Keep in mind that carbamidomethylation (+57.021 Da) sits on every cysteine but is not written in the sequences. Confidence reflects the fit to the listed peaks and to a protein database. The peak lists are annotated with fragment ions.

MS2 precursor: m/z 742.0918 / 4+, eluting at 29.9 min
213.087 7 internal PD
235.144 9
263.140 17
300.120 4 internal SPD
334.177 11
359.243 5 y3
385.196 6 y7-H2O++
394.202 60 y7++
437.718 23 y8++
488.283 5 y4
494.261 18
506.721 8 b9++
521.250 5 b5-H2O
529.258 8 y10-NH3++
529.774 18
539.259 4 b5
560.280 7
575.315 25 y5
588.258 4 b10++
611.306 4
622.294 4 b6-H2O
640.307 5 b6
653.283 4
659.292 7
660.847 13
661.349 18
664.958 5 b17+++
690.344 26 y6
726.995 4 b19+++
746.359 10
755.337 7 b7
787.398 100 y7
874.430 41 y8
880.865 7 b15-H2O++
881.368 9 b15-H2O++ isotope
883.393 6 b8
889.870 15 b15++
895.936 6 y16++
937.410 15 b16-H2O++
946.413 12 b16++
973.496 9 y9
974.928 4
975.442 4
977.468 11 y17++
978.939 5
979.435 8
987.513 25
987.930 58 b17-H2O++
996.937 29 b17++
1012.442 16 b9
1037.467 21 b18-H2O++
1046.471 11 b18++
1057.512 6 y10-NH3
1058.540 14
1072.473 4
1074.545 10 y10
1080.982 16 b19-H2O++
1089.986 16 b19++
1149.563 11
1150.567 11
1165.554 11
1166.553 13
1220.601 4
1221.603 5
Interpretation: SNHSLTDQEYEYSHSITVSPDSELAR
Conf.: confident
Mods: none
Elemental formula: C125H189N35O49
Calculated mass: 2964.3373 Da
Bonds covered: 15 of 25
Organism: Ferrimicrobium acidiphilum

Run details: Organism(s): Ferrimicrobium acidiphilum DSM 19497. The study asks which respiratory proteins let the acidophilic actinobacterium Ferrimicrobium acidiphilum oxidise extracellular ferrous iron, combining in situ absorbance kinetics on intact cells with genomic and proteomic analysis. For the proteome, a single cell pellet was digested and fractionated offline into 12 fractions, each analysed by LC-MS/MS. Sample conditions: strain: DSM 19497; material: cells. Proteolysis was carried out with trypsin. MS instrument: Orbitrap Fusion | fragmentation: HCD.